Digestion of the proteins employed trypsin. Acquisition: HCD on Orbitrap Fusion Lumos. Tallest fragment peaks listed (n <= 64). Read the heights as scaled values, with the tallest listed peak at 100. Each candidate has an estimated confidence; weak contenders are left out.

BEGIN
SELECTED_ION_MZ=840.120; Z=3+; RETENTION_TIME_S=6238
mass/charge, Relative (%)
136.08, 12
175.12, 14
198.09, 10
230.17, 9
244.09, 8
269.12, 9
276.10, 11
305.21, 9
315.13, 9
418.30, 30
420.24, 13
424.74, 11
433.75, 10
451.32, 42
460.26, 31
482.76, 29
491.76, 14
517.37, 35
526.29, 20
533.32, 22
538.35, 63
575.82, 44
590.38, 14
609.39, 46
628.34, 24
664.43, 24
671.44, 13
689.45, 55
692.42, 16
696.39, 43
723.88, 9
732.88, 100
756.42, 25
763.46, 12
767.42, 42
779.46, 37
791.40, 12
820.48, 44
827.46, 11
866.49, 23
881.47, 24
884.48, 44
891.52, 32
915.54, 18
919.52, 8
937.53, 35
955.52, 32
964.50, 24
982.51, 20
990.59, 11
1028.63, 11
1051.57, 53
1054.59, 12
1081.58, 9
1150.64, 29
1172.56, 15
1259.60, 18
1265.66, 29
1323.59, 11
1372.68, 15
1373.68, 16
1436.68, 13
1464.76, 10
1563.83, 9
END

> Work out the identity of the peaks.
- 451.32: y1 +K[TMTpro]
- 538.35: y2 +S
- 609.39: y3 +A
- 756.42: y4 +M[Oxidation]
- 827.46: y5 +A
- 884.48: y6 +G
- 955.52: y7 +A
- 1054.59: y8 +V
- 418.30: b1 +[TMTpro]-I
- 517.37: b2 +V
- 664.43: b3 +F
- 779.46: b4 +D
- 866.49: b5 +S
- 937.53: b6 +A
- 1051.57: b7 +N
- 1150.64: b8 +V
- 1265.66: b9 +D
- 1464.76: b11 +QA
- 1563.83: b12 +V
- 692.42: y4-CH4SO
- 763.46: y5-CH4SO
- 820.48: y6-CH4SO
- 891.52: y7-CH4SO
- 990.59: y8-CH4SO
- 919.52: b6-H2O
- 244.09: int(DQ)
- 276.10: int(GAM[Oxidation])
- 315.13: int(DQA)
- 305.21: tag ion

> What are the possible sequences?
  [TMTpro]-IVFDSANVDQAVAGAM[Oxidation]ASK[TMTpro] (confidence 0.99)

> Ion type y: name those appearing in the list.
y1, y2, y3, y4, y5, y6, y7 and y8.